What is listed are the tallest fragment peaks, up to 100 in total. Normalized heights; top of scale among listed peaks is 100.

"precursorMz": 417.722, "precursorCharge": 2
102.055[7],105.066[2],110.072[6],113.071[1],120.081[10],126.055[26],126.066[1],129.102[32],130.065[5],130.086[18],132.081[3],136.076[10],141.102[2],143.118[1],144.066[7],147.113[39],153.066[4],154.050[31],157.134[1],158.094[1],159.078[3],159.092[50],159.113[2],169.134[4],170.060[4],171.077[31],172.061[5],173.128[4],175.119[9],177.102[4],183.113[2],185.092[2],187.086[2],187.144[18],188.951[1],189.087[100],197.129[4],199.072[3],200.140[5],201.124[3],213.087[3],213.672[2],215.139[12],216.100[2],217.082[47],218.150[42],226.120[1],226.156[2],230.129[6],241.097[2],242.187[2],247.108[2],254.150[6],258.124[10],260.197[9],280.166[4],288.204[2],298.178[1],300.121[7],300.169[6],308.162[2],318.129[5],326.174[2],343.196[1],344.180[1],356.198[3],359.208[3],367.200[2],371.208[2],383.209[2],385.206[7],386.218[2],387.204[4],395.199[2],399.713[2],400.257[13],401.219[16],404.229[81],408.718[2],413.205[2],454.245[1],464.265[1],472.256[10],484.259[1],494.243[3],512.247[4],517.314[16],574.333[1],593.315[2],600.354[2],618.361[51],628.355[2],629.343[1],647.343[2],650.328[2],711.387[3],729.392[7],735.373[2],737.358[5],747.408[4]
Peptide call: SETIWAK
Assignment confidence: near certain, 99%
Intensity explained: 68%
Bond coverage: 6 of 6
Order not fixed by the main ion series: none
Matched peaks:
102.055 → imm E
129.102 → y1-H2O
130.086 → y1-NH3
147.113 → y1
159.092 → imm W
187.144 → internal TI-CO
189.087 → a2
197.129 → internal TI-H2O
199.072 → b2-H2O
200.140 → y2-H2O
201.124 → y2-NH3
215.139 → internal TI
217.082 → b2
218.150 → y2
230.129 → internal WA-CO
258.124 → internal WA
300.121 → b3-H2O
300.169 → internal IW
318.129 → b3
326.174 → internal ETI-H2O
344.180 → internal ETI
371.208 → internal IWA
383.209 → internal TIW-H2O
386.218 → y3-H2O
387.204 → y3-NH3
401.219 → internal TIW
404.229 → y3
408.718 → parent-H2O(2+)
413.205 → b4-H2O
472.256 → internal TIWA
517.314 → y4
600.354 → y5-H2O
618.361 → y5
729.392 → y6-H2O
747.408 → y6

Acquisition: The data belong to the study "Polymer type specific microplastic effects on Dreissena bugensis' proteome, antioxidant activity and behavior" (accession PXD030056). Sample source (organism): Dreissena rostriformis bugensis. The sample: material: digestive gland. The digesting enzyme was trypsin. Spectra were acquired on Q Exactive HF-X.